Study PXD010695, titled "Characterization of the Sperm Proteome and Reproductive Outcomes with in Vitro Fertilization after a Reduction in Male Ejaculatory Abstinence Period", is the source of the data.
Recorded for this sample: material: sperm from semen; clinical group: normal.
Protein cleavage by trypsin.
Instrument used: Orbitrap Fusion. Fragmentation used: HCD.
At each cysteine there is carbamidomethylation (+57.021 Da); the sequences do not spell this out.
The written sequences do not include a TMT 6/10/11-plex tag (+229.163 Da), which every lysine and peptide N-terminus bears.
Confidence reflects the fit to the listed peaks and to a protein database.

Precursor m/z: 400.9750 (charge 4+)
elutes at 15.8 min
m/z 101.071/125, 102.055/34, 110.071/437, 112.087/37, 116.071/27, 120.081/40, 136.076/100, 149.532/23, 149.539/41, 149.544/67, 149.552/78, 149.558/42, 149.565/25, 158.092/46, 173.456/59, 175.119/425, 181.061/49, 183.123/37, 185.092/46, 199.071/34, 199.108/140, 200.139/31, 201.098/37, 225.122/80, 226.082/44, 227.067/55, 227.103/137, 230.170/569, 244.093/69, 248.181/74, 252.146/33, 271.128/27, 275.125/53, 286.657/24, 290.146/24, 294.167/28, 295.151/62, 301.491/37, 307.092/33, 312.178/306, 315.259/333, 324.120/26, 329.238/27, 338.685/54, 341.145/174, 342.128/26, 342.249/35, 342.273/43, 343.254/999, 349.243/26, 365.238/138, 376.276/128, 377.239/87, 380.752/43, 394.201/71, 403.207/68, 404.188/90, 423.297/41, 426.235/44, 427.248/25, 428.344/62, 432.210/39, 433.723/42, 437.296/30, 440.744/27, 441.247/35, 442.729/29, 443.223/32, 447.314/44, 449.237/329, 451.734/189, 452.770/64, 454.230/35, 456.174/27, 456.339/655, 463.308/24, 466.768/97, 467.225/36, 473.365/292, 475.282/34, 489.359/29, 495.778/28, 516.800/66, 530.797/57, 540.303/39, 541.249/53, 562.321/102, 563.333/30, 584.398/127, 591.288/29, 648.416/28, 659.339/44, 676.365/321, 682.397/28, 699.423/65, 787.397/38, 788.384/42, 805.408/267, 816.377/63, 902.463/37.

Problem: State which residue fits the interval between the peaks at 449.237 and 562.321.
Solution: The residue mass of leucine or isoleucine (L/I) is 113.084, which matches the gap of 113.084.

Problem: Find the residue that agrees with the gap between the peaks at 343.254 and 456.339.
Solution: It works out to 113.085, which fits leucine or isoleucine (L/I) (residue mass 113.084).

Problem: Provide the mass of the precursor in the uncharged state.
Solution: 1599.871 Da, which is the difference m/z − 1.00728 multiplied by 4.

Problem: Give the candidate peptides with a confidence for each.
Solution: ILQDPENIHHR - near certain, 99%

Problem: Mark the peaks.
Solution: b1 = 343.254; b2 = 456.339; cleaved tag = 230.170; imm. H = 110.071; y1 = 175.119; a1 = 315.259; y3 = 449.237; y5 = 676.365; y2 = 312.178; y6 = 805.408; y7++ = 451.734; int. QDP = 341.145; int. PE-CO = 199.108; int. PE = 227.103; b3 = 584.398; imm. Q = 101.071; y4 = 562.321; y3++ = 225.122; y6-H2O++ = 394.201; int. QD = 244.093; y6++ = 403.207; b4 = 699.423; y2-NH3 = 295.151; a2 = 428.344; y5++ = 338.685; int. HH = 275.125; y1-NH3 = 158.092; y5-NH3 = 659.339; y6-NH3 = 788.384; y3-NH3 = 432.210; y6-H2O = 787.397; y7 = 902.463; imm. R-NH3 = 112.087; y7+++ = 301.491; int. LQDP = 454.230; imm. E = 102.055; y7-NH3++ = 443.223; y7-H2O++ = 442.729; int. PENIH = 591.288; y2-H2O = 294.167; b4-NH3 = 682.397; int. DPEN = 456.174; int. DPE = 342.128; int. DPE-H2O = 324.120